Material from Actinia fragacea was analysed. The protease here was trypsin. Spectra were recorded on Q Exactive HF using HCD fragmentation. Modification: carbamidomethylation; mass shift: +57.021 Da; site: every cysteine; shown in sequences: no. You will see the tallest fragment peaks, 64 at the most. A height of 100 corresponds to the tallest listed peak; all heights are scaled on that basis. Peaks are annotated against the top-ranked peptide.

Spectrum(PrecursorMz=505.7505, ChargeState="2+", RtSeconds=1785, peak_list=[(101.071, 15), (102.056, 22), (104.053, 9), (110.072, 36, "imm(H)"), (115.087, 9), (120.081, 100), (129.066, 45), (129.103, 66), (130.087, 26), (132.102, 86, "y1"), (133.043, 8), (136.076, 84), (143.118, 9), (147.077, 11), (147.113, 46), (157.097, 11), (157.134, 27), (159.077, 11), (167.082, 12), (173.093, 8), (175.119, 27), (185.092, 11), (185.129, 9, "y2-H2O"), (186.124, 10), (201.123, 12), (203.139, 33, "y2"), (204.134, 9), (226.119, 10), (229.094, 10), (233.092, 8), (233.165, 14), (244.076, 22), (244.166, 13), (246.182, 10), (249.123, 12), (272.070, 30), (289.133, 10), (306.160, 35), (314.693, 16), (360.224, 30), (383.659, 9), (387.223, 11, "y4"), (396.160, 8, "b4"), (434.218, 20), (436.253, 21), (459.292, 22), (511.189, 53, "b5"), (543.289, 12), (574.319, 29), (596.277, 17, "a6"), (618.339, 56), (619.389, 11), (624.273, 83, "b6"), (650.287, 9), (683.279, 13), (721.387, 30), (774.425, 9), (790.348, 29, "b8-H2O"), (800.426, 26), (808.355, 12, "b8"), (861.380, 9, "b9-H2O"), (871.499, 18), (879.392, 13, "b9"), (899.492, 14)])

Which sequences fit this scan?
SGNHDLPSAI
Conf.: confident, 99%

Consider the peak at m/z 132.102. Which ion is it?
The peak at m/z 132.102 comes from y1, that is, the last residue (I), charge 1+.